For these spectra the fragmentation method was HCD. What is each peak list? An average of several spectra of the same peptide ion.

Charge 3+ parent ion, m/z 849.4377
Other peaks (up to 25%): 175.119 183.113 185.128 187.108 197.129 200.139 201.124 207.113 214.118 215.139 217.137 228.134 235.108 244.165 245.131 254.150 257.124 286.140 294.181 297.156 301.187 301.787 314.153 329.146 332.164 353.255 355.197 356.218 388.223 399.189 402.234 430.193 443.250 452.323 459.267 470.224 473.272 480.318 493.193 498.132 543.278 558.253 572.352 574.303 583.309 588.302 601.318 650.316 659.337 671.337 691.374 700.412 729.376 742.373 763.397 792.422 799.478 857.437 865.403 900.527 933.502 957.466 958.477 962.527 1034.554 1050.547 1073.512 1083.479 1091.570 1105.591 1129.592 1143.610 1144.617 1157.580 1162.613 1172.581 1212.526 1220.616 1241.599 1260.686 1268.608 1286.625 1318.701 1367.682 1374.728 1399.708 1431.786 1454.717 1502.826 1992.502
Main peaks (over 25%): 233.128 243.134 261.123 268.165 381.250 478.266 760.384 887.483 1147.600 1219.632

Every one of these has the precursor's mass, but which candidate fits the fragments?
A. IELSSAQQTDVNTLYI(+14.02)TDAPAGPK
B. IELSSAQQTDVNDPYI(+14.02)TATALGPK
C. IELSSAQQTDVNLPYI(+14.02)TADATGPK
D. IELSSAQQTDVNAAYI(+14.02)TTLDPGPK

Candidate C. The b and y ion matches total 14 for A, 14 for B, 24 for C and 15 for D.

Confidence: 99%
Annotation:
* 1147.600 = y11
* 760.384 = y8
* 887.483 = y9
* 261.123 = internal PY
* 243.134 = b2
* 233.128 = internal PY-CO
* 1050.547 = y10
* 215.139 = a2
* 659.337 = y7
* 473.272 = y5
* 1073.512 = b10
* 574.303 = y11²⁺
* 356.218 = b3
* 301.187 = y3
* 588.302 = y6
* 388.223 = internal PYI(+14.02)
* 1286.625 = b12
* 402.234 = y4
* 286.140 = y6-NH3²⁺
* 857.437 = b8
* 729.376 = b7
* 214.118 = internal VN
* 1172.581 = b11
* 201.124 = internal LS
* 1399.708 = b13
* 1260.686 = y12
* 1374.728 = y13
* 601.318 = b6
* 183.113 = internal LS-H2O
* 329.146 = internal DVN
* 443.250 = b4
* 244.165 = y2
* 1129.592 = y11-H2O
* 958.477 = b9
* 257.124 = internal QQ
* 583.309 = b6-H2O
* 742.373 = y8-H2O
* 228.134 = y5-H2O²⁺
* 430.193 = internal TDVN
* 1268.608 = b12-H2O